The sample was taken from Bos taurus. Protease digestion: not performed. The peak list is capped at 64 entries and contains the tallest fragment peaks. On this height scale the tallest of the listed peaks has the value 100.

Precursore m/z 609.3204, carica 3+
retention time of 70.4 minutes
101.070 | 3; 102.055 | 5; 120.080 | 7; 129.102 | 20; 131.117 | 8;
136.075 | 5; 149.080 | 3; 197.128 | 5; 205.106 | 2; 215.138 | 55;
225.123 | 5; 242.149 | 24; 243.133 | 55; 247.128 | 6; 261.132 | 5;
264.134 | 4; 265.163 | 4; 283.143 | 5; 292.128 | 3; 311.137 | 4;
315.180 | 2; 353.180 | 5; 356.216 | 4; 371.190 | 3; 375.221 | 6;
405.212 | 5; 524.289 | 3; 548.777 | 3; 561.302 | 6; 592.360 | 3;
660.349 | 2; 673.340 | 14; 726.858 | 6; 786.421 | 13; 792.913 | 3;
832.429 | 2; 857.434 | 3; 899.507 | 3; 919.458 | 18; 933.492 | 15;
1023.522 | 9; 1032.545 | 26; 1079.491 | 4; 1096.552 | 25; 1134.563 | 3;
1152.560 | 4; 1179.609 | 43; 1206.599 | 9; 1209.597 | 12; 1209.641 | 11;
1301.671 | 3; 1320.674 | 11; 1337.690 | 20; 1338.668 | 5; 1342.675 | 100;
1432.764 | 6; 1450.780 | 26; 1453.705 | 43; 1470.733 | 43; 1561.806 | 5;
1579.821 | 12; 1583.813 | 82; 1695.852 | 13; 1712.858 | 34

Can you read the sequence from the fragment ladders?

Precursor at m/z 609.3204 and 3+, hence neutral mass 1824.939 Da.

The y-ion series, read from the C-terminus, with a start of 19.018 (water plus a proton):
y2 247.128: +228.110 = possibly D + L/I, or E + V, or M + P (order not shown)
y3 375.221: +128.093 = K
y4 561.302: +186.081 = W
y6 832.429: +271.127 = possibly D + R (order not shown)
y7 919.458: +87.029 = S
y8 1032.545: +113.087 = L/I
y9 1179.609: +147.064 = F
y10 1342.675: +163.066 = Y
y11 1470.733: +128.058 = Q
y12 1583.813: +113.080 = L/I
y13 1712.858: +129.045 = E
Gap from the last y ion to MH+: 113.09 = L/I

b series (read from the N-terminus; start 1.007, a proton):
b2 243.133: +242.126 = possibly E + L/I, or K + N (order not shown)
b3 356.216: +113.083 = L/I
b 1579.821: +1223.605 = a gap of unknown composition
Final b -> MH+ less water: 228.12 = possibly D + L/I, or E + V (order not shown)

So far the sequence reads LELQYFLS[271.127 Da]WK[228.110 Da], with masses in place of the unread parts. L is written for L/I.

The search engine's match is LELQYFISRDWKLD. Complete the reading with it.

271.127: RD, 271.128 by calculation
228.110: LD, 228.111 by calculation
Whole peptide: calculated 1824.941 Da, measured 1824.939.

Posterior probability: 99%
Ions assigned: 1342.675 = y10, 1583.813 = y12, 243.133 = b2, 215.138 = a2, 1470.733 = y11, 1453.705 = y11-NH3, 1179.609 = y9, 1712.858 = y13, 1032.545 = y8, 242.149 = int. LQ, 919.458 = y7, 1579.821 = b12, 120.080 = imm. F, 561.302 = y4, 247.128 = y2, 375.221 = y3, 726.858 = y11-H2O++, 1561.806 = b12-H2O, 136.075 = imm. Y, 405.212 = int. LQY, 225.123 = b2-H2O, 353.180 = int. ELQ-H2O, 102.055 = imm. E, 283.143 = int. YF-CO, 311.137 = int. YF, 264.134 = int. QY-CO, 356.216 = b3, 371.190 = int. ELQ, 101.070 = imm. Q, 292.128 = int. QY, 832.429 = y6, 315.180 = int. WK